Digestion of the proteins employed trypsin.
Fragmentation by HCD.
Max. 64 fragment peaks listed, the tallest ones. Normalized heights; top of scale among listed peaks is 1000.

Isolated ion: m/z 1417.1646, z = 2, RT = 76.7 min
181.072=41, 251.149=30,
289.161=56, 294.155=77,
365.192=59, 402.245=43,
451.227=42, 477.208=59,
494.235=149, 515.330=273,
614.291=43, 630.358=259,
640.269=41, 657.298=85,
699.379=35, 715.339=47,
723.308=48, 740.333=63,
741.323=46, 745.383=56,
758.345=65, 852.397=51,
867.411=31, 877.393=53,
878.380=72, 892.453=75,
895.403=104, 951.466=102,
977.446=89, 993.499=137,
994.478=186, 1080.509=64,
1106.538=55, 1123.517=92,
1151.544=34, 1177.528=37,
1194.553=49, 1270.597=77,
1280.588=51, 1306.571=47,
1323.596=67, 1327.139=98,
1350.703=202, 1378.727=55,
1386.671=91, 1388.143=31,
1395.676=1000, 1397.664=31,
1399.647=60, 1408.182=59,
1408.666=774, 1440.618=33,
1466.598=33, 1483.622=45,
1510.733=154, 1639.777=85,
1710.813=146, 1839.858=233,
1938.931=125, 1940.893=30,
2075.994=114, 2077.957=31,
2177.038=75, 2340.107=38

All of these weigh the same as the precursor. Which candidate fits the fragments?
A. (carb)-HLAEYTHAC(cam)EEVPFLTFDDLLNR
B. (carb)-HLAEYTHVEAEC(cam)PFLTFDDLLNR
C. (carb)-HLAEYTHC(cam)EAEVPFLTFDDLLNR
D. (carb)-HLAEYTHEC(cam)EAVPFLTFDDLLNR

Candidate B, (carb)-HLAEYTHVEAEC(cam)PFLTFDDLLNR.

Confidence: 99%
What each peak is:
b(1)	181.072
y(2)	289.161
b(2)	294.155
b(3)	365.192
y(3)	402.245
b(4)	494.235
y(4)	515.330
y(5)	630.358
b(5)	657.298
b(6)-18	740.333
y(6)	745.383
b(6)	758.345
a(7)	867.411
b(7)-18	877.393
y(7)	892.453
b(7)	895.403
y(8)	993.499
b(8)	994.478
y(18)-17(2+)	1080.509
b(9)	1123.517
b(10)	1194.553
y(21)(2+)	1270.597
b(11)	1323.596
y(22)(2+)	1327.139
y(11)	1350.703
b(12)	1483.622
y(12)	1510.733
y(13)	1639.777
y(14)	1710.813
y(15)	1839.858
y(16)	1938.931
y(17)	2075.994
y(18)	2177.038
y(19)	2340.107